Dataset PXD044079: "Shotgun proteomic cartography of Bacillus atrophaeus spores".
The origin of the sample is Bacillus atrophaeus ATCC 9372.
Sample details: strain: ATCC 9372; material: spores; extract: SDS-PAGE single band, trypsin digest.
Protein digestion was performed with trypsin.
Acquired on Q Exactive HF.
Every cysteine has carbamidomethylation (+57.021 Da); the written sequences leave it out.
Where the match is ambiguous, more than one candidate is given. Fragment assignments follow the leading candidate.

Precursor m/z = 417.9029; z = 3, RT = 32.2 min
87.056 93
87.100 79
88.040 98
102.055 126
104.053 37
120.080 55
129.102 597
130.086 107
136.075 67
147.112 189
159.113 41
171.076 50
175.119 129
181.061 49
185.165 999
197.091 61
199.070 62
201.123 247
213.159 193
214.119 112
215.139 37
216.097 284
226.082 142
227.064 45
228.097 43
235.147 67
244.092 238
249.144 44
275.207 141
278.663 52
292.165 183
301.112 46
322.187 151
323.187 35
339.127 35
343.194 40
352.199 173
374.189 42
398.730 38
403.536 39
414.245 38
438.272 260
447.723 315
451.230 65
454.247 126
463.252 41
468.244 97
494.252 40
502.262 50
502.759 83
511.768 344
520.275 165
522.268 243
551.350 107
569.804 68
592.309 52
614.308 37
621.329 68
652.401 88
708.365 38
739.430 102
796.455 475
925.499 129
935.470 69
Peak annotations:
a2+	185.165
y1-H2O+	129.102
y7+	796.455
NE-CO internal	216.097
y3+	438.272
NE internal	244.092
b2+	213.159
y1+	147.112
YK internal	292.165
y9++	520.275
NE-H2O internal	226.082
y2+	275.207
y8+	925.499
y8-H2O++	454.247
Imm-E	102.055
VN internal	214.119
y4+	551.350
y1-NH3+	130.086
y6+	739.430
Imm-N	87.056
y5+	652.401
y10++	569.804
Imm-Y	136.075
NEG internal	301.112
y8++	463.252
y7++	398.730
TI internal	215.139
Likeliest peptide: LVNEGSTIYKK [very high, 99%]
PTMs: none
Calculated monoisotopic mass: 1250.6871 Da
Precursor mass error: -0.1 ppm
Matched intensity: 62%
Bond coverage: 10 of 10
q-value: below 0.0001
Source protein: Choline dehydrogenase (BATR1942_13340, A0ABM5M0C2)
Position in protein: 86-96
Species: Bacillus atrophaeus
Observed mass: 1250.687 Da
Stretches of unproven order: none